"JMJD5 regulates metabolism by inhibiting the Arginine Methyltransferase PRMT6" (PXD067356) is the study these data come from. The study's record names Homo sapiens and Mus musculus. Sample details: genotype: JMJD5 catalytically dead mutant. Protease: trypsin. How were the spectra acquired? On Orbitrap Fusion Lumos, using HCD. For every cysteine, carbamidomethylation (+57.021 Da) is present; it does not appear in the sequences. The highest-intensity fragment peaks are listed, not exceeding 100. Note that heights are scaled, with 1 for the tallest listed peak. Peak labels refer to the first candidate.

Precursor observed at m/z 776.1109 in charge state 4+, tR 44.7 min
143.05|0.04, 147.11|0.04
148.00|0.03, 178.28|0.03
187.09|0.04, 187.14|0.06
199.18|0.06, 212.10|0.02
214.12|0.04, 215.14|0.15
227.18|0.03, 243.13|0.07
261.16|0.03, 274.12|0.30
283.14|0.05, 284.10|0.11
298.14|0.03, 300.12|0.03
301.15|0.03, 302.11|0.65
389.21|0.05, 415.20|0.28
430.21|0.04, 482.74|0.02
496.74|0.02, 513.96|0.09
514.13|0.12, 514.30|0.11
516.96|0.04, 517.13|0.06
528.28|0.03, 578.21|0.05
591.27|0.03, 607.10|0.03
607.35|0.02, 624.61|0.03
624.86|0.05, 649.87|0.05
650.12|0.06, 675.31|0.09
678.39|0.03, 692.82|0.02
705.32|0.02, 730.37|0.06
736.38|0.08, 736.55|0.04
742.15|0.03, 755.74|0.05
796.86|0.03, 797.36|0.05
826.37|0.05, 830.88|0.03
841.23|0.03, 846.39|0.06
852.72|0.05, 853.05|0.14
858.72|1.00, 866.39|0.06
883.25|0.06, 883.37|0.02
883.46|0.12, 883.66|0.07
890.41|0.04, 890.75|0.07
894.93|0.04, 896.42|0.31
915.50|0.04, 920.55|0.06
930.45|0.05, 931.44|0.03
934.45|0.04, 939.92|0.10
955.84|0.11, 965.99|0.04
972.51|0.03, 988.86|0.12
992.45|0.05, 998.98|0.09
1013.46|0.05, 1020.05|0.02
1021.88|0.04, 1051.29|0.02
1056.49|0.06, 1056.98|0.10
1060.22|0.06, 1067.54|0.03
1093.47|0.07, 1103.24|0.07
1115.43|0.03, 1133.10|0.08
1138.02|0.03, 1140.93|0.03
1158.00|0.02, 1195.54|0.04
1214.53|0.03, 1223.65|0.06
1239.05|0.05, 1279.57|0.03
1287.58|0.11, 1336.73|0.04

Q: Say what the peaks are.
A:
mz,ion
147.11,y1 +K
261.16,y2 +N
389.21,y3 +Q
591.27,y5 +SD
883.37,y7 +YE
730.37,y12++
894.93,y15++ +EAE
930.45,y16++ +A
998.98,y17++ +H
1056.49,y18++ +D
1138.02,y19++ +Y
1195.54,y20++ +D
797.36,y20+++
1239.05,y21++ +S
826.37,y21+++
1287.58,y22++ +P
858.72,y22+++
896.42,y23+++ +L
302.11,b2 +DW
415.20,b3 +I
528.28,b4 +L
284.10,b2-H2O
274.12,a2
199.18,internal IL-CO
227.18,internal IL
300.12,internal PSD
578.21,internal PSDYD

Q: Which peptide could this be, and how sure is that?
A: DWILPSDYDHAEAEARHLVYESDQNK 0.99

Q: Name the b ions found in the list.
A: b2, b3 and b4.

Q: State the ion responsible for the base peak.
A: m/z 858.72 represents y22+++, namely the last 22 residues (PSDYDHAEAEARHLVYESDQNK), charge 3+.

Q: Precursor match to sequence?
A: -0.6 ppm, based on a calculated m/z of 776.1113.

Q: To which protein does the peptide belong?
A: Calumenin (CALU, O43852, Homo sapiens), residues 256 to 281 (shared; other genes: 1).